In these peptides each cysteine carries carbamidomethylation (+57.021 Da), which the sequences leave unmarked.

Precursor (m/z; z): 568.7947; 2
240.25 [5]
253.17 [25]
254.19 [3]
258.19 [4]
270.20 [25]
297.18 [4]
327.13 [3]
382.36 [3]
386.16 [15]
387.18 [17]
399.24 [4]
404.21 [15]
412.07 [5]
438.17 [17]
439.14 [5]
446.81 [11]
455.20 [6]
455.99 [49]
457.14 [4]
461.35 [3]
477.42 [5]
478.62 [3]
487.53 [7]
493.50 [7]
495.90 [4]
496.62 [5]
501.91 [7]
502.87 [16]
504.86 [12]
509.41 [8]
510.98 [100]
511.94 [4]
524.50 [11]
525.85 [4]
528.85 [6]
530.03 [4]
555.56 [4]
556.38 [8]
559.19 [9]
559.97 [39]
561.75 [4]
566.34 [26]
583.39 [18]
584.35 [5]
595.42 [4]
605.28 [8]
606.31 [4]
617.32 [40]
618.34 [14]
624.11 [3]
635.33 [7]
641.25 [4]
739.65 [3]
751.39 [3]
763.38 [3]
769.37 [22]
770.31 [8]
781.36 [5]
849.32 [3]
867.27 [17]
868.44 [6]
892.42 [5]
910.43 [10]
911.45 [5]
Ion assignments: 404.21: y3, 770.31: y6, 867.27: y7, 270.20: b2, 438.17: b4, 566.34: b5, 258.19: y2-18, 387.18: y3-17, 769.37: y7-98, 849.32: y7-18, 253.17: b2-17, 635.33: b6-98, 763.38: b7-98, 892.42: b8-98, 446.81: b8-98^2, 386.16: y3-18 or y6^2, 559.97: prec-18^2, 439.14: b4 isotope, 868.44: y7 isotope
Interpretation: LRPAKS(+79.97)QEK
Match probability: 99%
Molecular formula: C45H82N15O17P
Calculated mass: 1135.5751 Da
Cleavages seen: 5 of 8
Source protein: SH3 and PX domain-containing protein 2B (Sh3pxd2b, A2AAY5)
Measured neutral mass: 1135.575 Da
Residues whose order the peaks leave open: L1-R2, Q7-K9

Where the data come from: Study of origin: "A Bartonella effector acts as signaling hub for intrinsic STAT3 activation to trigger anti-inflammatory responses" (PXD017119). Origin (species): Mus musculus. Sample conditions: strain: JAWS II; extract: TiO2 phosphopeptide enrichment. Analysis was carried out on LTQ Orbitrap Elite. Fragment masses are of low resolution, good to about 0.5 m/z.